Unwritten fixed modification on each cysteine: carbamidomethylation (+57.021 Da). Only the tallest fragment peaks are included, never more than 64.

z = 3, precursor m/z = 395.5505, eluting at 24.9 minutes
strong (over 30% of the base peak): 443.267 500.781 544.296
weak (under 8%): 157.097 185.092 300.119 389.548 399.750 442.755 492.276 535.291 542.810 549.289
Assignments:
- y7^2, 399.750
- y8^2, 443.267
- y9^2, 500.781
- y10^2, 544.296
- b2, 185.092
- b3, 300.119
- y10-H2O^2, 535.291
- a2, 157.097
- prec-H2O^3, 389.548
Top candidate: PSDSPSLRLGR (90%)
Modifications: none; Formula: C49H85N17O17; Monoisotopic mass: 1183.6309 Da; Precursor mass error: -1.1 ppm; Intensity explained: 95%; Cleavages seen: 4 of 10; Measured neutral mass: 1183.630 Da; Order taken from the database: P5-R11

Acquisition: Sample details: run type: standard. Fragmented by HCD. Origin: chemical peptide synthesis.